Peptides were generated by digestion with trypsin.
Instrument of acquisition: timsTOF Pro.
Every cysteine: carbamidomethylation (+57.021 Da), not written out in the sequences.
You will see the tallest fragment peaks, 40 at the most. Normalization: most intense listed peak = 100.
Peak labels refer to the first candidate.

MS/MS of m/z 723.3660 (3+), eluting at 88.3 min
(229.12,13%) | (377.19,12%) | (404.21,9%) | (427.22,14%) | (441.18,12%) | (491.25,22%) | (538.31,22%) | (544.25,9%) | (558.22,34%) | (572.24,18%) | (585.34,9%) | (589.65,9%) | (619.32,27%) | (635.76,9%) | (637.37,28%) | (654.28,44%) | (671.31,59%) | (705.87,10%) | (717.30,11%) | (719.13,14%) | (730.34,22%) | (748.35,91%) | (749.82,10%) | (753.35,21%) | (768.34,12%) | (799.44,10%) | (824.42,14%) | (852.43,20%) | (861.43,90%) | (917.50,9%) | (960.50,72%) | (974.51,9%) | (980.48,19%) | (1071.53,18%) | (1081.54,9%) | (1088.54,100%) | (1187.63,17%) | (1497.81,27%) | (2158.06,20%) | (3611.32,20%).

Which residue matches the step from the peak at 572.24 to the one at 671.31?
Spacing 99.07 -> valine (V), residue mass 99.07.

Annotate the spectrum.
- 404.21: y3+ +QEK
- 491.25: y4+ +S
- 748.35: y6+ +EQ
- 861.43: y7+ +L
- 960.50: y8+ +V
- 1088.54: y9+ +Q
- 1187.63: y10+ +V
- 1497.81: y13+ +PNV
- 229.12: b2+ +ID
- 572.24: b5+ +PDM
- 671.31: b6+ +V
- 730.34: y6-H2O+
- 1071.53: y9-NH3+
- 544.25: a5+
- 637.37: PNVVQV internal

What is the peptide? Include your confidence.
IDPDMVPNVVQVLEQSQEK (99%)

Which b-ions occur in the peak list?
b2, b5 and b6.

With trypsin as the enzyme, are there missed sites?
Zero missed sites.